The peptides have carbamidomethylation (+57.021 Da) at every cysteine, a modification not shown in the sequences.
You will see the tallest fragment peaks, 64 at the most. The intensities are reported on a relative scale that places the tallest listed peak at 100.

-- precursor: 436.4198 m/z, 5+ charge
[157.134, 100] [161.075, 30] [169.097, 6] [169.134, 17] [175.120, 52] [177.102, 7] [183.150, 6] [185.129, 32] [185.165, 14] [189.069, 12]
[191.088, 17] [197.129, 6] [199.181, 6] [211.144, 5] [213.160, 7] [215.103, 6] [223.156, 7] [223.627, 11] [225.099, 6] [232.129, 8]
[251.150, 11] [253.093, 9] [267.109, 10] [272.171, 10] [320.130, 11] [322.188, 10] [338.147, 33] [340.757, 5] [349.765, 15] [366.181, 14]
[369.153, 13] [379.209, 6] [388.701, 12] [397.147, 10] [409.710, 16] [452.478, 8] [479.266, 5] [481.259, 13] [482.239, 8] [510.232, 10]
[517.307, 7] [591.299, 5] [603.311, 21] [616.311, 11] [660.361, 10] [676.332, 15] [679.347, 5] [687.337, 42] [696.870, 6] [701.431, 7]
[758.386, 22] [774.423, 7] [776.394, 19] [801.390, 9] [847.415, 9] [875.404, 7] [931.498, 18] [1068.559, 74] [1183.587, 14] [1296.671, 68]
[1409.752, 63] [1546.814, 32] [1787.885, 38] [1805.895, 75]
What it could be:
  AIGMGSDHLLDHLLSGDRDR | 0.99
PTMs: none | Chemical formula: C90H148N30O31S | Calculated monoisotopic mass: 2177.0647 Da | Intensity explained: 61% | Bonds covered: 11 of 19 | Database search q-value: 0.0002 | Protein match: Phosphoglycolate phosphatase (gph1, A0ABY3YVZ8) | Residues: 45-64
Identified fragments:
- a2, 157.13
- int(GM-CO), 161.08
- y1, 175.12
- b2, 185.13
- int(GM), 189.07
- int(HL-CO), 223.16
- y3^2, 223.63
- int(DH-CO), 225.10
- int(HL), 251.15
- int(DH), 253.09
- int(DHL), 366.18
- int(GSDH), 397.15
- y7^2, 409.71
- int(DHLL), 479.27
- y12-NH3^2, 696.87
- y7-NH3, 801.39
- y8, 931.50
- y9, 1068.56
- y10, 1183.59
- y11, 1296.67
- y12, 1409.75
- y13, 1546.81
- y16-H2O, 1787.89
- y16, 1805.90

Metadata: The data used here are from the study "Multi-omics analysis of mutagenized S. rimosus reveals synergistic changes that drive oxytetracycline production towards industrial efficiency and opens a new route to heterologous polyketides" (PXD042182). Organism(s): Streptomyces rimosus subsp. rimosus. The sample: material: cells. Digestion enzyme: trypsin. Acquisition was done on Q Exactive HF. Fragment peaks have been charge-reduced to 1+ wherever their charge could be determined.